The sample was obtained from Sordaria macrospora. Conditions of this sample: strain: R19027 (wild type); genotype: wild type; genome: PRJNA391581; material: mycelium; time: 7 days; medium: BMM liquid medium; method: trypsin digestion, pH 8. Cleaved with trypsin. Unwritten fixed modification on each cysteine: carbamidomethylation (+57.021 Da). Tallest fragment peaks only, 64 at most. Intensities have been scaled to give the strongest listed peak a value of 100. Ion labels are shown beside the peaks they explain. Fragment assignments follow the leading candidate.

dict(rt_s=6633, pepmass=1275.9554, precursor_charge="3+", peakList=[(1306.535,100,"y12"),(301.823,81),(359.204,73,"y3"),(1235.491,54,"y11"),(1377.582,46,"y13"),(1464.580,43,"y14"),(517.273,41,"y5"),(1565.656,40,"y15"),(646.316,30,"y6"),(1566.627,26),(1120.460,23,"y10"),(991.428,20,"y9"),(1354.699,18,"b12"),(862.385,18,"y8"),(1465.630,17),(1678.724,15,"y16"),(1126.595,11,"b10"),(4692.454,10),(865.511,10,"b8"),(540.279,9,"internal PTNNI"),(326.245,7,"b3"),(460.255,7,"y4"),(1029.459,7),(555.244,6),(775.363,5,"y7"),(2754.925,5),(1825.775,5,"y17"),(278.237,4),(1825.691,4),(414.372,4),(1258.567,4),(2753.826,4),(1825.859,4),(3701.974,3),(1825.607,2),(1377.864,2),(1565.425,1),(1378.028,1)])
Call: VILPTNNITCVEFVGTELFITSAADEESEEGTPSR (confident)
Elemental formula: C165H261N41O61S
Calculated mass: 3824.8302 Da
Bonds covered: 19 of 34
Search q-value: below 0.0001
Protein: SMP-30/Gluconolactonase/LRE-like region domain-containing protein (SMACR_06488, A0A8S8ZM65)
Observed mass: 3824.844 Da